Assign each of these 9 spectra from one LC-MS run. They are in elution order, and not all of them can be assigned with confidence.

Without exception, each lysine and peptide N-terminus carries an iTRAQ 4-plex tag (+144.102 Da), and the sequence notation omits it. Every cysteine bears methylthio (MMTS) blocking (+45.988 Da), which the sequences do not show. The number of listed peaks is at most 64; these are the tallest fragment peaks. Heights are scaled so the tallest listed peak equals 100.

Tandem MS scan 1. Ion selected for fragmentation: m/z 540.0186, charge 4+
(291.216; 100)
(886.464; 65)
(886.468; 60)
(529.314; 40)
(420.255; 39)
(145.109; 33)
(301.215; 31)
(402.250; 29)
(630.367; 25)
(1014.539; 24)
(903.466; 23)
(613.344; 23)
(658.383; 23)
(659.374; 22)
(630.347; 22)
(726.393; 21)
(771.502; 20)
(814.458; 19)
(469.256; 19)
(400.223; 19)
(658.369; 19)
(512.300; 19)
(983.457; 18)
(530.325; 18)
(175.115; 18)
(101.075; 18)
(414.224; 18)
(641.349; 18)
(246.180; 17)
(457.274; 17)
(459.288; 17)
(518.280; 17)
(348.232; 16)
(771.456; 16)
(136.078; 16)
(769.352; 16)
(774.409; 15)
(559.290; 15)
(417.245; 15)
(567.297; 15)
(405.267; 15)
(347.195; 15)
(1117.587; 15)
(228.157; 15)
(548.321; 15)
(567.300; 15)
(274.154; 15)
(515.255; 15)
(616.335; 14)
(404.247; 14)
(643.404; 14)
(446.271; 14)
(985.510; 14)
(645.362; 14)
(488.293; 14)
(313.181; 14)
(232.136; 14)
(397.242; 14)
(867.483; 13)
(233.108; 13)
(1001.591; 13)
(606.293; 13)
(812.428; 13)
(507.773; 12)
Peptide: RLDELDQMTADGTM[Oxidation]EK, 0.80 / RLDELDQM[Oxidation]TADGTMEK, 0.15
The site of the modification is ambiguous.
Neutral mass: 2156.045 Da
Peak identities (best match): 145.109 (cleaved tag), 291.216 (y1+), 301.215 (b1+), 402.250 (y2-H2O+), 420.255 (y2+), 507.773 (b7++), 512.300 (b3-NH3+), 529.314 (b3+), 567.297 (y3+), 641.349 (b4-NH3+), 658.369 (b4+), 771.456 (b5+), 886.468 (b6+), 1014.539 (b7+)

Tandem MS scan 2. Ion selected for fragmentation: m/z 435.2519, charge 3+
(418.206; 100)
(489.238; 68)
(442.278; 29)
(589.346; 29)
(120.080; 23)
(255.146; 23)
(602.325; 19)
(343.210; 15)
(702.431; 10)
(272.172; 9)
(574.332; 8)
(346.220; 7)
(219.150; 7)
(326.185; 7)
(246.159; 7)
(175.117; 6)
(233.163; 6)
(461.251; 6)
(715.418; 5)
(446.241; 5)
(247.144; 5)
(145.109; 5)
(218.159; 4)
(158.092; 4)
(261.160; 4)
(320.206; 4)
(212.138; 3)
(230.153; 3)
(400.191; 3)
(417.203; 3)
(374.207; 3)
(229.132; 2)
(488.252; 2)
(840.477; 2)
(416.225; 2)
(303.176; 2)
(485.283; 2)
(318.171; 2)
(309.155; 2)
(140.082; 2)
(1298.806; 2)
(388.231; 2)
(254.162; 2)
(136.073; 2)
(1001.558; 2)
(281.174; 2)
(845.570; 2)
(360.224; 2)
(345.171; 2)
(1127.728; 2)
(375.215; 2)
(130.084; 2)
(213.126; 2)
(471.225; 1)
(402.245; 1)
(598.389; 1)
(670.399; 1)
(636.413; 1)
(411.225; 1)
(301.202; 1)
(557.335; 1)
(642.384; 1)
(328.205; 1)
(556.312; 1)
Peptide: TGDAILFVAPR, 0.99
Mods: only the fixed ones; Share of listed intensity explained: 85%; Neutral mass: 1302.734 Da
Peak identities: 120.080 (immonium F), 145.109 (cleaved tag), 158.092 (y1-NH3+), 175.117 (y1+), 213.126 (y4-NH3++), 218.159 (a1+), 219.150 (int. FV-CO), 233.163 (int. LF-CO), 246.159 (b1+), 247.144 (int. FV), 254.162 (y2-H2O+), 255.146 (y2-NH3+), 261.160 (int. LF), 272.172 (y2+), 303.176 (b2+), 326.185 (y3-NH3+), 343.210 (y3+), 400.191 (b3-H2O+), 418.206 (b3+), 442.278 (y4+), 461.251 (a4+), 471.225 (b4-H2O+), 489.238 (b4+), 574.332 (a5+), 589.346 (y5+), 602.325 (b5+), 702.431 (y6+), 715.418 (b6+)

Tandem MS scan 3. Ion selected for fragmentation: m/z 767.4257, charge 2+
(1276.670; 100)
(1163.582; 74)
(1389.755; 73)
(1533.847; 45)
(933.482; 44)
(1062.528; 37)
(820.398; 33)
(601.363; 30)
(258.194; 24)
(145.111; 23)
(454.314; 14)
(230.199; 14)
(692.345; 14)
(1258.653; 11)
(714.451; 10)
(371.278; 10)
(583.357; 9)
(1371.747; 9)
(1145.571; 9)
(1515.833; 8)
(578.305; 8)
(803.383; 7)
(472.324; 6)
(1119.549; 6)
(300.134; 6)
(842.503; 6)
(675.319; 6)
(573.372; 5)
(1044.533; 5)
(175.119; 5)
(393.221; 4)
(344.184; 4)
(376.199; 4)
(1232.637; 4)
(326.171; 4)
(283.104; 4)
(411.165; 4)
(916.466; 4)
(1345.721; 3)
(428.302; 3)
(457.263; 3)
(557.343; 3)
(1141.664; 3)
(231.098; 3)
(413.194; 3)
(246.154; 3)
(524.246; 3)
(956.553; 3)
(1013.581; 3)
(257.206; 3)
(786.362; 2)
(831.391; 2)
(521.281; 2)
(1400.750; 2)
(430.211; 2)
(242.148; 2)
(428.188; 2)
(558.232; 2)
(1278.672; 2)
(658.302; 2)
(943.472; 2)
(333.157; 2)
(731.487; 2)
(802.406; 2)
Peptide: ILTEIQNGQFAR, 0.99
Mods: only the fixed ones; Share of listed intensity explained: 75%; Neutral mass: 1532.837 Da
Peak identities: 175.119 (y1+), 230.199 (a1+), 231.098 (int. TE), 242.148 (int. IQ), 246.154 (y2+), 258.194 (b1+), 333.157 (int. GQF), 371.278 (b2+), 376.199 (y3-NH3+), 393.221 (y3+), 428.188 (int. QNGQ), 454.314 (b3-H2O+), 457.263 (int. LTEI), 472.324 (b3+), 521.281 (y4+), 573.372 (a4+), 578.305 (y5+), 583.357 (b4-H2O+), 601.363 (b4+), 675.319 (y6-NH3+), 692.345 (y6+), 714.451 (b5+), 803.383 (y7-NH3+), 820.398 (y7+), 842.503 (b6+), 916.466 (y8-NH3+), 933.482 (y8+), 956.553 (b7+), 1013.581 (b8+), 1044.533 (y9-H2O+), 1062.528 (y9+), 1145.571 (y10-H2O+), 1163.582 (y10+), 1258.653 (y11-H2O+), 1276.670 (y11+), 1533.847 (parent+)

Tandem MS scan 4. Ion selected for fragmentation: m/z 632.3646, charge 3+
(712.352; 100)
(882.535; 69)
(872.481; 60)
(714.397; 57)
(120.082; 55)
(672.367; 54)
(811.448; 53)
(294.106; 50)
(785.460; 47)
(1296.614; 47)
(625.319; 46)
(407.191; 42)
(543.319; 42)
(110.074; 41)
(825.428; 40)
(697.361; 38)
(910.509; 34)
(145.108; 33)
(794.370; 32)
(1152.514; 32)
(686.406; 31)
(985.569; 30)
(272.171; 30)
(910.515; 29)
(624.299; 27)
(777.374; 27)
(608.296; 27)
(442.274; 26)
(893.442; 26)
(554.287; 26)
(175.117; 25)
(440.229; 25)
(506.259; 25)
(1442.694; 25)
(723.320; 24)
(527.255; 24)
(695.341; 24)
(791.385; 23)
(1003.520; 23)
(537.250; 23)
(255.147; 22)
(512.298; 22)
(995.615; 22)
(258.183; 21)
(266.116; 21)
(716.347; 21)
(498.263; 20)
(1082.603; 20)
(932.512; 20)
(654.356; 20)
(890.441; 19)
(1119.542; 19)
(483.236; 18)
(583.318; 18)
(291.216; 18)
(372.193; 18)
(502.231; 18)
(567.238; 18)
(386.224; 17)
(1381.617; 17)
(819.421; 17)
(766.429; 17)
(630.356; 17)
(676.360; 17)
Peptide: LNRGEPVLSLETAVPR, 0.99
Mods: only the fixed ones; Share of listed intensity explained: 32%; Neutral mass: 1894.072 Da
Peak identities: 145.108 (cleaved tag), 175.117 (y1+), 255.147 (y2-NH3+), 272.171 (y2+), 442.274 (y4+), 512.298 (b8++), 543.319 (y5+), 654.356 (y6-H2O+), 672.367 (y6+), 686.406 (a5+), 697.361 (b5-NH3+), 714.397 (b5+), 785.460 (y7+), 811.448 (b6+), 872.481 (y8+), 910.515 (b7+), 985.569 (y9+)

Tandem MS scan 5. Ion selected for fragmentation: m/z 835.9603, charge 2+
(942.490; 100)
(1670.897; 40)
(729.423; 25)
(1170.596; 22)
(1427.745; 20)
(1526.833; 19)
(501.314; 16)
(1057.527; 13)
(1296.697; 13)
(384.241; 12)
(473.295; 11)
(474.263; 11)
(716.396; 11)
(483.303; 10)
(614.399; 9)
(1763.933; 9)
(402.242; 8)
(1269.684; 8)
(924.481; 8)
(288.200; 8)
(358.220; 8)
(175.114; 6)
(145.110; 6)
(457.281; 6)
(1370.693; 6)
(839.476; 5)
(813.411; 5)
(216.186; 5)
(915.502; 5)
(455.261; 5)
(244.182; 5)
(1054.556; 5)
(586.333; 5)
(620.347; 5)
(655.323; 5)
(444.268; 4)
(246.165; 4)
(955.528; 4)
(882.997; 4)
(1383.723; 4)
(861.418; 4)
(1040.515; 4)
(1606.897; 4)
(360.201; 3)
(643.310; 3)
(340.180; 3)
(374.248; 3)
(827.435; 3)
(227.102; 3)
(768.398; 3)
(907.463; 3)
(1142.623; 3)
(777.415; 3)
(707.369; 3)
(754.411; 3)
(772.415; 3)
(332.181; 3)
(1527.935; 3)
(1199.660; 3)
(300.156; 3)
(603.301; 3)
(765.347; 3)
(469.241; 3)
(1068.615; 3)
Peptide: VGTVLDPELEGELR, 0.99
Mods: only the fixed ones; Share of listed intensity explained: 60%; Neutral mass: 1669.906 Da
Peak identities: 145.110 (cleaved tag), 216.186 (a1+), 227.102 (int. PE), 244.182 (b1+), 288.200 (y2+), 300.156 (int. LEG), 374.248 (a3+), 384.241 (b3-H2O+), 402.242 (b3+), 474.263 (y4+), 483.303 (b4-H2O+), 501.314 (b4+), 603.301 (y5+), 614.399 (b5+), 716.396 (y6+), 729.423 (b6+), 827.435 (parent-NH3++), 924.481 (y8-H2O+), 942.490 (y8+), 955.528 (b8+), 1057.527 (y9+), 1068.615 (b9+), 1170.596 (y10+), 1269.684 (y11+), 1370.693 (y12+), 1383.723 (b12+), 1427.745 (y13+)

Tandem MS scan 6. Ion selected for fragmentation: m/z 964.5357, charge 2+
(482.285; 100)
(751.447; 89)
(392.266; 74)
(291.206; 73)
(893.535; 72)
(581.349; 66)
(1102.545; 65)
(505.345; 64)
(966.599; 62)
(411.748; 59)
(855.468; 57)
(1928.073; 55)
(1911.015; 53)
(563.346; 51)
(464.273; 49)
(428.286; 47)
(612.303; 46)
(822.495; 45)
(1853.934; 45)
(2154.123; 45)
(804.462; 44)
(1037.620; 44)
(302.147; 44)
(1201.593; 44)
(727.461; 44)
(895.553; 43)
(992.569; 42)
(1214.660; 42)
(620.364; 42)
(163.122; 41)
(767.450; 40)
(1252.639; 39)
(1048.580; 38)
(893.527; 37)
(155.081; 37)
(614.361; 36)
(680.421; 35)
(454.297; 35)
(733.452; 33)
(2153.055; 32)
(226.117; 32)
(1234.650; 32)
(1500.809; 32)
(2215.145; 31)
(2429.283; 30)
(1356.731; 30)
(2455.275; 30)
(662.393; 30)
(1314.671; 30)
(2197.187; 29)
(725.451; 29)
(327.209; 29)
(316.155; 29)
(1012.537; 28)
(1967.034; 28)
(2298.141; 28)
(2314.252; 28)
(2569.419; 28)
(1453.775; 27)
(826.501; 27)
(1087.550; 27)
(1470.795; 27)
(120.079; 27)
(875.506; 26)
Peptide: LGLWLVGGSMPLAAADGR, 0.60 / something else, 0.40
Neutral mass: 1927.057 Da
Peak identities: 727.461 (b5+), 1102.545 (y12+), 1201.593 (y13+), 1314.671 (y14+)

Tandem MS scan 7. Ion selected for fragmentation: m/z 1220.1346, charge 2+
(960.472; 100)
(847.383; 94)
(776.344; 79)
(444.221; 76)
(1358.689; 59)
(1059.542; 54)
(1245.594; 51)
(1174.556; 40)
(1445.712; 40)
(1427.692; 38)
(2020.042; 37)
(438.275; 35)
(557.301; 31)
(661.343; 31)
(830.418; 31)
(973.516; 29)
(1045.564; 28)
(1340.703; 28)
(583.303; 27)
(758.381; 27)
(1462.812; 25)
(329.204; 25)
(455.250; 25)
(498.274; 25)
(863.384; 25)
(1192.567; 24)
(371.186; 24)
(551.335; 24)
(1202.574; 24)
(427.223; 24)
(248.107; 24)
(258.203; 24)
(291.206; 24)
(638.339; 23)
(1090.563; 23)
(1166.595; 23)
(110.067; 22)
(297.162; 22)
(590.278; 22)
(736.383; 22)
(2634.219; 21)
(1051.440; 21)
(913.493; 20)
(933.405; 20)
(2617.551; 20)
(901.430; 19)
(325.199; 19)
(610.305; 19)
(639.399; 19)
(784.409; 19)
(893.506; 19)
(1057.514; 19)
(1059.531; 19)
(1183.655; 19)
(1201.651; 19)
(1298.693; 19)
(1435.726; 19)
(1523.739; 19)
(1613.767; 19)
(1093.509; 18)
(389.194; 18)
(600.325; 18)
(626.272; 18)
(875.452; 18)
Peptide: AMENADALVDALSPQLVIPVND, 0.90
Mods: only the fixed ones; Share of listed intensity explained: 41%; Neutral mass: 2438.255 Da
Peak identities: 438.275 (int. PQLV), 444.221 (y4+), 557.301 (y5+), 590.278 (b4+), 638.339 (y6-H2O+), 776.344 (b6+), 847.383 (b7+), 960.472 (b8+), 1059.531 (b9+), 1174.556 (b10+), 1245.594 (b11+), 1340.703 (b12-H2O+), 1358.689 (b12+), 1427.692 (b13-H2O+), 1445.712 (b13+), 1462.812 (y14-NH3+)

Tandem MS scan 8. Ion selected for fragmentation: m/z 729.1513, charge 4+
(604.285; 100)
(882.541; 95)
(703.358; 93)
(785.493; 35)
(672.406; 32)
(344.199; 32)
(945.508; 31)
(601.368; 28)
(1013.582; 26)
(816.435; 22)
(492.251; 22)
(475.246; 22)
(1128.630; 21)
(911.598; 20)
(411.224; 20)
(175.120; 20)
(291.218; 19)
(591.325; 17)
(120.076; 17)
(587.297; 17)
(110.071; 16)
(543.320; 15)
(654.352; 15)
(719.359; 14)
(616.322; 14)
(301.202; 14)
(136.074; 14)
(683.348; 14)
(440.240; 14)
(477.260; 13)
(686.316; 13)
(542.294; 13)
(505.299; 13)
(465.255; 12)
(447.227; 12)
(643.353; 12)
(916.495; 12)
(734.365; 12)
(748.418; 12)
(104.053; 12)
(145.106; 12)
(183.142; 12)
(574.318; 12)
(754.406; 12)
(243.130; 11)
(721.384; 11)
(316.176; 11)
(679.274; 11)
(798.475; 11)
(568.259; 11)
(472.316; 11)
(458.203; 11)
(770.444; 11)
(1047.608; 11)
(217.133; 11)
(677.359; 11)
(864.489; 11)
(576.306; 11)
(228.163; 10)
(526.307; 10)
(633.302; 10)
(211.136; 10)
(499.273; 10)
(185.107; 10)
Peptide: DVM[Oxidation]IPRAQMEVIELDMPLAEIIAR, 0.50 / DVMIPRAQM[Oxidation]EVIELDMPLAEIIAR, 0.35
The site of the modification is ambiguous.
Neutral mass: 2912.576 Da
Peak identities (best match): 104.053 (immonium M), 175.120 (y1+), 411.224 (int. PLAE), 472.316 (y4+), 601.368 (y5+), 672.406 (y6+), 677.359 (y12-NH3++), 785.493 (y7+), 882.541 (y8+), 1013.582 (y9+), 1128.630 (y10+)

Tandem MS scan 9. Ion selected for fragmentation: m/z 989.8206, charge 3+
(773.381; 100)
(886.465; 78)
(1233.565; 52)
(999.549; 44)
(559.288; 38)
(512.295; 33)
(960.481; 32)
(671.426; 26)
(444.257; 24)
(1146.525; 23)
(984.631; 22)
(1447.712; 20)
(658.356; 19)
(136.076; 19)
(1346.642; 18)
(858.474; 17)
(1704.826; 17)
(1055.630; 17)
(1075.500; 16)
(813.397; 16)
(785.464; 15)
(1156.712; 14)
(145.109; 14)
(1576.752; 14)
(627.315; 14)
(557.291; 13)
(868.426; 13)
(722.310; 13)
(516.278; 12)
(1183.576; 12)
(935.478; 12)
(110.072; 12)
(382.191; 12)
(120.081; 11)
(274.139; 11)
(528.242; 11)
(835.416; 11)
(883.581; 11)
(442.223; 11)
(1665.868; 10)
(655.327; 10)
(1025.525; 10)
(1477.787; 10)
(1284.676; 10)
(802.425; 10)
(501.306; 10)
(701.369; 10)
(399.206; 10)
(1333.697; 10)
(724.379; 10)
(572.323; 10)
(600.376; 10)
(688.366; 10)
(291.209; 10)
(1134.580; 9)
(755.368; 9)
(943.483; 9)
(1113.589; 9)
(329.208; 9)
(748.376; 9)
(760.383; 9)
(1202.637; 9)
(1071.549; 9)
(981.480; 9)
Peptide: ALDDVDLLYTGAETLSADFWDLHSR, 0.99
Mods: only the fixed ones; Share of listed intensity explained: 59%; Neutral mass: 2966.440 Da
Peak identities: 110.072 (immonium H), 120.081 (immonium F), 136.076 (immonium Y), 145.109 (cleaved tag), 399.206 (y3+), 444.257 (b3+), 512.295 (y4+), 559.288 (b4+), 627.315 (y5+), 658.356 (b5+), 755.368 (b6-H2O+), 773.381 (b6+), 813.397 (y6+), 858.474 (a7+), 886.465 (b7+), 960.481 (y7+), 999.549 (b8+), 1075.500 (y8+), 1146.525 (y9+), 1233.565 (y10+), 1346.642 (y11+), 1447.712 (y12+), 1576.752 (y13+), 1704.826 (y15+)

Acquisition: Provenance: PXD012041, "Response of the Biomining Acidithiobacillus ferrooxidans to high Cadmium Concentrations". Sampled organism(s): Acidithiobacillus ferrooxidans ATCC 53993. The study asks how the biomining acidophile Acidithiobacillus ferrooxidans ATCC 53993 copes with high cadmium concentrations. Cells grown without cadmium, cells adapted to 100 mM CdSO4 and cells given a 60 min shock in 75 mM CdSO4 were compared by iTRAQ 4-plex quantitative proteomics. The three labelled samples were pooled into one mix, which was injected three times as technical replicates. Recorded for this sample: strain: ATCC 53993; material: cells; itraq mix: control (114), adapted to 100 mM CdSO4 (115), 60 min shock in 75 mM CdSO4 (116). Protein cleavage by trypsin. Data acquired on TripleTOF 5600.